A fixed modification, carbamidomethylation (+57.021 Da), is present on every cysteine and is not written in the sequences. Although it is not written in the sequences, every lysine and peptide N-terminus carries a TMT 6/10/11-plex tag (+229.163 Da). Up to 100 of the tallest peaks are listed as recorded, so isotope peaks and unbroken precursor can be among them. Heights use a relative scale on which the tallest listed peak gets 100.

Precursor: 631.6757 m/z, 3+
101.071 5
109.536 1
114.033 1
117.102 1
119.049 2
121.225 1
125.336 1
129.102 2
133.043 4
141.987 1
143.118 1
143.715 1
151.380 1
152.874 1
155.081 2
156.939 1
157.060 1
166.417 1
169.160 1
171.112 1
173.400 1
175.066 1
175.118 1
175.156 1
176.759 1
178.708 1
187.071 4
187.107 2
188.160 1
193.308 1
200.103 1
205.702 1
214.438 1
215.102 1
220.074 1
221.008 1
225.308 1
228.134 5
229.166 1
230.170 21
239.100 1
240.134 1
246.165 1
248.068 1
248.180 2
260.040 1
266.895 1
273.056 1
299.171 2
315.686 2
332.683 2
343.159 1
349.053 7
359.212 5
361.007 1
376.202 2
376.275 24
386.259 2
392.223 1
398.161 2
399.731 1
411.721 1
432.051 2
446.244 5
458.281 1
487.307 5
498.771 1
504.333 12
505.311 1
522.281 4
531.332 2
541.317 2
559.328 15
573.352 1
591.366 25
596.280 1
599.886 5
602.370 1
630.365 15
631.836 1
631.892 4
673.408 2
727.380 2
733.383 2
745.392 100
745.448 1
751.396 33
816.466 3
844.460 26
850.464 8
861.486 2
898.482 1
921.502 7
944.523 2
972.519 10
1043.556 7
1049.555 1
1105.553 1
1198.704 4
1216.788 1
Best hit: ESLADVQAVCSQK [almost certain, 99%]
PTMs: only the fixed ones | Elemental formula: C74[13C]8H139N19[15N]2O27S | Monoisotopic mass: 1892.0079 Da | Error: -1.4 ppm | Share of listed intensity explained: 77% | Bond coverage: 11 of 12 | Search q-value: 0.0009 | Taxon: Bos taurus | Observed mass: 1892.005 Da | Specificity: one end was not made by the enzyme | Order taken from the database: A4-D5
Peak assignments: y1 = 376.275 | y2 = 504.333 | y3 = 591.366 | y4 = 751.396 | y4²⁺ = 376.202 | y5 = 850.464 | y6 = 921.502 | y7 = 1049.555 | b1 = 359.212 | b2 = 446.244 | b3 = 559.328 | b5 = 745.392 | b6 = 844.460 | b7 = 972.519 | b8 = 1043.556 | y2-NH3 = 487.307 | y3-H2O = 573.352 | y4-H2O = 733.383 | b3-H2O = 541.317 | b5-H2O = 727.380 | a3 = 531.332 | a6 = 816.466 | a7 = 944.523 | internal AV-CO = 143.118 | internal AV = 171.112 | internal AD = 187.071 | internal DV-CO = 187.107 | internal QA = 200.103 | internal DV = 215.102 | internal CS-CO = 220.074 | internal VQ = 228.134 | internal CS = 248.068 | internal VQA = 299.171 | internal DVQ = 343.159 | immonium Q = 101.071 | immonium C(cam) = 133.043 | intact tag = 230.170

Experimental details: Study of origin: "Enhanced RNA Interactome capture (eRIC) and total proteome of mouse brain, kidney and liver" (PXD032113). The sample comes from Mus musculus. Experimental condition: strain: C57BL/6J; genotype: wild type. The sample was digested using trypsin. Source instrument: Orbitrap Fusion Lumos.